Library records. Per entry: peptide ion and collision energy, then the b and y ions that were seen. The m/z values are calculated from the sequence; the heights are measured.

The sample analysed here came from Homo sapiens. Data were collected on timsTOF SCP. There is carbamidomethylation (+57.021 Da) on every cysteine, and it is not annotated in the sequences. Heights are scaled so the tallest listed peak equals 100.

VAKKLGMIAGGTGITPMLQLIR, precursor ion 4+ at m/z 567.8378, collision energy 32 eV
401.287 | 46 (y3)
435.765 | 73 (y7++)
485.299 | 87 (b10++)
540.387 | 100 (b5)
642.430 | 86 (y5)
728.449 | 45 (b7)
773.470 | 25 (y6)
870.499 | 43 (b18++)
870.523 | 11 (y7)

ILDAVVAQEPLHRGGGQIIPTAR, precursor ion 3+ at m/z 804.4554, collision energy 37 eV
227.175 | 17 (b2)
342.202 | 41 (b3)
347.204 | 20 (y3)
413.239 | 34 (b4)
444.257 | 10 (y4)
512.308 | 61 (b5)
557.341 | 28 (y5)
563.328 | 38 (y11++)
611.376 | 24 (b6)
682.413 | 38 (b7)
688.399 | 17 (y13++)
736.926 | 5 (y14++)
750.420 | 43 (b14++)
801.447 | 100 (y15++)
807.442 | 19 (b16++)
810.472 | 9 (b8)
855.505 | 20 (y8)
865.476 | 36 (y16++)
900.995 | 39 (y17++)
912.526 | 25 (y9)
950.529 | 23 (y18++)
1000.063 | 19 (y19++)
1149.637 | 20 (y22++)

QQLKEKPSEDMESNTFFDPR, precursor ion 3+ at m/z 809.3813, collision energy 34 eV
257.124 | 15 (b2)
272.172 | 100 (y2)
314.177 | 9 (b5++)
370.208 | 28 (b3)
387.199 | 17 (y3)
534.267 | 13 (y4)
534.788 | 28 (b9++)
592.301 | 20 (b10++)
627.346 | 8 (b5)
657.822 | 28 (b11++)
681.336 | 12 (y5)
722.343 | 21 (b12++)
755.441 | 16 (b6)
782.383 | 2 (y6)
822.880 | 10 (b14++)
836.351 | 10 (y14++)
873.404 | 15 (b15++)
896.426 | 19 (y7)
964.920 | 11 (y16++)
983.458 | 15 (y8)
1020.473 | 15 (b17++)
1077.986 | 9 (b18++)
1085.510 | 7 (y18++)

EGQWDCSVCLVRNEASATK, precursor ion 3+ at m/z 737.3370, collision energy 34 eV
248.160 | 21 (y2)
315.130 | 77 (b3)
319.198 | 31 (y3)
406.230 | 26 (y4)
438.730 | 37 (y8++)
477.267 | 39 (y5)
488.265 | 39 (y9++)
501.209 | 40 (b4)
544.807 | 21 (y10++)
606.309 | 8 (y6)
616.236 | 17 (b5)
624.822 | 43 (y11++)
674.356 | 42 (y12++)
717.872 | 51 (y13++)
720.352 | 14 (y7)
797.887 | 42 (y14++)
855.401 | 100 (y15++)
876.453 | 17 (y8)
948.441 | 33 (y16++)
975.522 | 16 (y9)

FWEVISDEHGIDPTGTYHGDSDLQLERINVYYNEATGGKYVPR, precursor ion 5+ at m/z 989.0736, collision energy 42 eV
272.172 | 49 (y2)
334.155 | 50 (b2)
371.240 | 51 (y3)
388.724 | 60 (y7++)
439.248 | 87 (y8++)
463.198 | 99 (b3)
534.303 | 68 (y4)
562.266 | 87 (b4)
572.259 | 38 (b9++)
596.309 | 53 (y11++)
675.350 | 45 (b5)
776.441 | 45 (y7)
842.386 | 100 (b15++)
877.409 | 70 (b7)
877.489 | 61 (y8)
948.526 | 45 (y9)
1200.532 | 37 (b10)

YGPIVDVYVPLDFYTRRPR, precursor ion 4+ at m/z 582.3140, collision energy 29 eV
272.172 | 12 (y2)
318.145 | 10 (b3)
428.273 | 5 (y3)
431.229 | 13 (b4)
498.280 | 30 (y7++)
530.297 | 11 (b5)
555.794 | 15 (y8++)
584.374 | 12 (y4)
612.336 | 14 (y9++)
645.324 | 9 (b6)
660.862 | 100 (y10++)
685.422 | 5 (y5)
710.396 | 21 (y11++)
744.393 | 13 (b7)
791.928 | 21 (y12++)
841.462 | 14 (y13++)
898.976 | 5 (y14++)
907.456 | 11 (b8)
948.510 | 15 (y15++)
995.553 | 8 (y7)

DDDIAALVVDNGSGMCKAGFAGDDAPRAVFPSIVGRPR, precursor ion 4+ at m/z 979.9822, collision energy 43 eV
231.061 | 60 (b2)
346.088 | 89 (b3)
441.269 | 58 (y8++)
459.172 | 96 (b4)
530.209 | 100 (b5)
584.363 | 27 (y5)
601.246 | 96 (b6)
714.330 | 78 (b7)
726.433 | 37 (y13++)
761.952 | 35 (y14++)
813.399 | 37 (b8)
819.465 | 59 (y15++)
1043.053 | 48 (y20++)
1142.619 | 10 (y22++)

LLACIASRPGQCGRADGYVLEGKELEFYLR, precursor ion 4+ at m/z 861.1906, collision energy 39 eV
227.175 | 53 (b2)
298.213 | 44 (b3)
451.266 | 44 (y3)
549.303 | 54 (y8++)
571.327 | 40 (b5)
577.814 | 48 (y9++)
584.319 | 56 (b11++)
598.335 | 34 (y4)
642.335 | 52 (y10++)
642.364 | 25 (b6)
727.377 | 100 (y5)
729.396 | 19 (b7)
806.414 | 74 (b15++)
840.461 | 48 (y6)
885.497 | 39 (b8)
915.967 | 56 (y15++)
951.486 | 8 (y16++)
969.504 | 54 (y7)
973.970 | 25 (b18++)
1023.504 | 9 (b19++)
1154.620 | 51 (y9)
1230.602 | 34 (y21++)
1283.663 | 54 (y10)

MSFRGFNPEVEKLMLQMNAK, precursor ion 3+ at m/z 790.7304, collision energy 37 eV
296.150 | 28 (y5++)
332.193 | 37 (y3)
366.148 | 32 (b3)
420.695 | 61 (b7++)
463.233 | 15 (y4)
469.221 | 71 (b8++)
522.249 | 82 (b4)
533.742 | 94 (b9++)
538.801 | 67 (y9++)
579.271 | 34 (b5)
583.277 | 37 (b10++)
591.292 | 45 (y5)
603.323 | 17 (y10++)
647.798 | 24 (b11++)
652.857 | 24 (y11++)
704.376 | 46 (y6)
711.845 | 51 (b12++)
717.378 | 91 (y12++)
726.339 | 68 (b6)
765.905 | 65 (y13++)
768.387 | 66 (b13++)
822.926 | 37 (y14++)
833.908 | 43 (b14++)
835.416 | 100 (y7)
840.382 | 34 (b7)
890.450 | 37 (b15++)
896.460 | 30 (y15++)
924.971 | 67 (y16++)
937.435 | 8 (b8)
948.501 | 28 (y8)
954.479 | 27 (b16++)
1066.477 | 48 (b9)
1076.556 | 50 (y18++)
1076.595 | 27 (y9)
1077.021 | 57 (b18++)
1112.539 | 49 (b19++)
1165.546 | 23 (b10)
1205.638 | 25 (y10)
1294.589 | 8 (b11)

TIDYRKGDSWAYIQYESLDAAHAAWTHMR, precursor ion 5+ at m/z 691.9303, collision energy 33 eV
306.159 | 89 (y2)
330.166 | 58 (b3)
443.218 | 37 (y3)
493.229 | 54 (b4)
505.243 | 83 (y8++)
540.761 | 76 (y9++)
544.266 | 56 (y4)
576.280 | 85 (y10++)
611.796 | 92 (b10++)
633.793 | 44 (y11++)
647.315 | 100 (b11++)
649.330 | 22 (b5)
690.336 | 49 (y12++)
728.846 | 64 (b12++)
730.345 | 63 (y5)
733.852 | 95 (y13++)
785.388 | 54 (b13++)
798.373 | 95 (y14++)
801.382 | 40 (y6)
849.418 | 76 (b14++)
872.420 | 36 (y7)
879.904 | 62 (y15++)
943.934 | 64 (y16++)
1009.478 | 40 (y8)
1080.516 | 21 (y9)
1266.580 | 32 (y11)
1456.686 | 30 (b12)

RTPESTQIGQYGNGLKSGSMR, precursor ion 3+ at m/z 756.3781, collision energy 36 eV
355.209 | 78 (b3)
393.191 | 42 (y3)
450.213 | 49 (y4)
484.251 | 67 (b4)
485.751 | 100 (b9++)
537.245 | 71 (y5)
549.781 | 85 (b10++)
571.283 | 52 (b5)
585.290 | 59 (y11++)
649.320 | 91 (y12++)
665.340 | 48 (y6)
672.331 | 23 (b6)
677.830 | 64 (y13++)
734.372 | 43 (y14++)
778.424 | 43 (y7)
800.390 | 54 (b7)
835.445 | 28 (y8)
949.488 | 37 (y9)
970.495 | 25 (b9)
1006.510 | 72 (y10)
1169.573 | 46 (y11)

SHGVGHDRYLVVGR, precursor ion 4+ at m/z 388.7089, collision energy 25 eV
282.120 | 67 (b3)
331.209 | 54 (y3)
430.277 | 79 (y4)
431.767 | 87 (y7++)
489.280 | 68 (y8++)
561.776 | 100 (b10++)
575.268 | 80 (b6)
586.320 | 29 (y10++)
664.365 | 86 (y12++)